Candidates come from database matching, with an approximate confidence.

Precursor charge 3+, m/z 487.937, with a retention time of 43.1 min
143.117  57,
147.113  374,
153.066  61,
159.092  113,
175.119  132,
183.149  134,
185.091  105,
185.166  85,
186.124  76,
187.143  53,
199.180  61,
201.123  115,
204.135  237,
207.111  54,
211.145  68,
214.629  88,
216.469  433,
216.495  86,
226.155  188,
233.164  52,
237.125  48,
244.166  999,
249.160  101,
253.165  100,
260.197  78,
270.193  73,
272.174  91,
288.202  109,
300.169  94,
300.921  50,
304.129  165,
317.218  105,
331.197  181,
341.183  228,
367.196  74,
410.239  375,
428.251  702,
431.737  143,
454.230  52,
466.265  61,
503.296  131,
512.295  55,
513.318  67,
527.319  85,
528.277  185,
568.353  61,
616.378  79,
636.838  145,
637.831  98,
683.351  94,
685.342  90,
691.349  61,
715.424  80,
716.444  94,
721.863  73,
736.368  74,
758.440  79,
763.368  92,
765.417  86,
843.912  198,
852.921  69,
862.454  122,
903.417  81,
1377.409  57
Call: LRQNNGYIWIGK
Certainty: 99%
PTMs: none
Formula: C67H104N20O17
Calculated mass: 1460.7888 Da
Cleavages seen: 8 of 11
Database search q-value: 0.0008
Protein match: Scinderin (SCIN, Q28046)
Protein's organism: Bos taurus
Labelled peaks:
143.117  57 [?],
147.113  374 [y1],
153.066  61 [?],
159.092  113 [immonium W],
175.119  132 [?],
183.149  134 [?],
185.091  105 [?],
185.166  85 [?],
186.124  76 [y2-H2O],
187.143  53 [?],
199.180  61 [?],
201.123  115 [?],
204.135  237 [y2],
207.111  54 [?],
211.145  68 [?],
214.629  88 [?],
216.469  433 [?],
216.495  86 [?],
226.155  188 [?],
233.164  52 [?],
237.125  48 [?],
244.166  999 [?],
249.160  101 [?],
253.165  100 [b2-NH3],
260.197  78 [?],
270.193  73 [b2],
272.174  91 [?],
288.202  109 [?],
300.169  94 [?],
300.921  50 [?],
304.129  165 [?],
317.218  105 [y3],
331.197  181 [?],
341.183  228 [?],
367.196  74 [?],
410.239  375 [?],
428.251  702 [?],
431.737  143 [?],
454.230  52 [?],
466.265  61 [?],
503.296  131 [y4],
512.295  55 [b4],
513.318  67 [?],
527.319  85 [?],
528.277  185 [?],
568.353  61 [?],
616.378  79 [y5],
636.838  145 [?],
637.831  98 [?],
683.351  94 [b6],
685.342  90 [?],
691.349  61 [?],
715.424  80 [?],
716.444  94 [?],
721.863  73 [?],
736.368  74 [?],
758.440  79 [?],
763.368  92 [?],
765.417  86 [?],
843.912  198 [?],
852.921  69 [?],
862.454  122 [?],
903.417  81 [?],
1377.409  57 [?]

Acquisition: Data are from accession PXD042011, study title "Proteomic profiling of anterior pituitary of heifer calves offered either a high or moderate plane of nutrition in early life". The sample analysed here came from Bos taurus. Sample conditions: material: anterior pituitary; time: 21 weeks of age. Cleaved with trypsin. The peptide ions were fragmented by HCD; the mass spectrometer was Q Exactive HF.